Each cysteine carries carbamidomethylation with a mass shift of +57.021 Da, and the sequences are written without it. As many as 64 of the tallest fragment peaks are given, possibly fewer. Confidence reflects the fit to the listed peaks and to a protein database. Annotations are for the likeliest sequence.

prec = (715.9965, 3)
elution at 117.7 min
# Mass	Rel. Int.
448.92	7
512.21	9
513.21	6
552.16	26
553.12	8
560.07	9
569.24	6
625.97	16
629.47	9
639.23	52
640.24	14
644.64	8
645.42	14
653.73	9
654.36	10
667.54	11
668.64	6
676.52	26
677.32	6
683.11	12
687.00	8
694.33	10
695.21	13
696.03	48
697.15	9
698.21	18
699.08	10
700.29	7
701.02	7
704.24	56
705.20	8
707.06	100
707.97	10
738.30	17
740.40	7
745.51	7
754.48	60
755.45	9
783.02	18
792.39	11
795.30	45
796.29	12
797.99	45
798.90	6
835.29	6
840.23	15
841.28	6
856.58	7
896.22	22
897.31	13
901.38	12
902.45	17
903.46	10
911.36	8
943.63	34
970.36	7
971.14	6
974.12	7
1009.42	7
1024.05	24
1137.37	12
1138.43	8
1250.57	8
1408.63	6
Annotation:
ion	m/z
y_4	552.16
y_5	639.23
y_6	738.30
y_7	795.30
y_8	896.22
y_9	1009.42
y_12++	653.73
b_8	840.23
b_11	1137.37
b_11++	569.24
b_12	1250.57
b_12++	625.97
b_13++	676.52
b_14	1408.63
b_15++	754.48
b_16++	797.99
y_14-H2O++	783.02
y_18-H2O++	970.36
b_7-NH3	694.33
b_14-H2O++	696.03
b_15-H2O++	745.51
y_4 isotope	553.12
y_5 isotope	640.24
y_7 isotope	796.29
b_8 isotope	841.28
y_8 isotope	897.31
b_11 isotope	1138.43
Putative peptide: STGGNFFEPTVLTGVSDDM[Oxidation]R
Probability correct: 90%
Modified residues: oxidation on M19
Molecular formula: C91H140N24O34S
Bond coverage: 7 of 19
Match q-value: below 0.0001
Protein match: Succinate-semialdehyde dehydrogenase, mitochondrial (CGI_10008392, K1PV02)
Residues: 581-600
Species: Magallana gigas
Observed mass: 2144.968 Da

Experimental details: The analysed material came from Magallana gigas. Sample details: material: gill mitochondria; extract: phosphoprotein-enriched mitochondrial proteins. Digestion: trypsin. MS2 fragmentation method: CID. Fragment m/z values are accurate only to about 0.5.